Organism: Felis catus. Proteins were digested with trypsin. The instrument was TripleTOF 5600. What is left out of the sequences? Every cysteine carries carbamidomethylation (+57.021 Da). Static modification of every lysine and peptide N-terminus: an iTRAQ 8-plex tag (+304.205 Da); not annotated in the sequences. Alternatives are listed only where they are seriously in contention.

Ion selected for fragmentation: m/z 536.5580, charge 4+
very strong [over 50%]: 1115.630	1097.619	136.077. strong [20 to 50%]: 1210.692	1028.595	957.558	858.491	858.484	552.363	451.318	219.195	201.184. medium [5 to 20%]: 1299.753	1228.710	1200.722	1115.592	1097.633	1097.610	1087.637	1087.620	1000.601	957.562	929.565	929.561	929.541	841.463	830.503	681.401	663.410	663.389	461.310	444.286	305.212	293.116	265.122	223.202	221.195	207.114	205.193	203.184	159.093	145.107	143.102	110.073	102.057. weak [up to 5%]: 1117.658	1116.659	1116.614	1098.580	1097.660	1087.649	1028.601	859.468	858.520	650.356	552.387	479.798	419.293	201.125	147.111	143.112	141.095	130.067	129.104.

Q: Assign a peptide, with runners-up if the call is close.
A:
1. RPWNVASLAYETK, near certain

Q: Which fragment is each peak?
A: 451.318: y1, 552.363: y2, 681.401: y3, 461.310: b1, 858.491: b4, 957.558: b5, 1028.595: b6, 1115.630: b7, 1228.710: b8, 1299.753: b9, 663.389: y3-H2O, 841.463: b4-NH3, 1097.619: b7-H2O, 1210.692: b8-H2O, 929.561: a5, 1000.601: a6, 1087.637: a7, 1200.722: a8, 201.125: int. SL, 136.077: Imm-Y, 159.093: Imm-W, 305.212: intact tag